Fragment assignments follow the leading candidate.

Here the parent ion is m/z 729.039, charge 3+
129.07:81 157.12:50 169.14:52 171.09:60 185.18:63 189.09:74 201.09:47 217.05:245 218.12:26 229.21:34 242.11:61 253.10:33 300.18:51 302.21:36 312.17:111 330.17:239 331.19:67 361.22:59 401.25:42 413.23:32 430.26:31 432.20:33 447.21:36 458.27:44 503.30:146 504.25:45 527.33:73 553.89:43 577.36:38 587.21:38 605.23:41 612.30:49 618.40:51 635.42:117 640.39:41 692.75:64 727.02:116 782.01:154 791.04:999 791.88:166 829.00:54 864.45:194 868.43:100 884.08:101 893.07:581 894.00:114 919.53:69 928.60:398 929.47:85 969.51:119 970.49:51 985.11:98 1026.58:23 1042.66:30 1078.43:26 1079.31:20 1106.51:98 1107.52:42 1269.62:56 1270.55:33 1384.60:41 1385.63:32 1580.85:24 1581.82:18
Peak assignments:
y1-H2O 129.07
a2 189.09
b2 217.05
a3 302.21
b3-H2O 312.17
b3 330.17
b4 401.25
b5 458.27
y4 503.30
y4 iso1 504.25
y9 2+ 553.89
b6-H2O 587.21
b6 605.23
y5 618.40
y10 2+ 635.42
y11 2+ 692.75
y13-H2O 2+ 782.01
y13 2+ 791.04
y14 2+ 864.45
y7 868.43
y15-H2O 2+ 884.08
y15 2+ 893.07
y16-H2O 2+ 919.53
y16 2+ 928.60
y8 969.51
y8 iso1 970.49
y17 2+ 985.11
y18 2+ 1042.66
y9 1106.51
y9 iso1 1107.52
y10 1269.62
y10 iso1 1270.55
y11 1384.60
y11 iso1 1385.63
y13 1580.85
y13 iso1 1581.82
Top hit: TDLAGFPVDYHTHLDSLRK (99%)
Theoretical neutral mass: 2184.0964 Da | Bond coverage: 13 of 18 | Protein's organism: Mus musculus

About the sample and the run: Protein cleavage by trypsin. Data were collected with HCD fragmentation on Orbitrap Fusion. Fragment masses are of low resolution, good to about 0.5 m/z.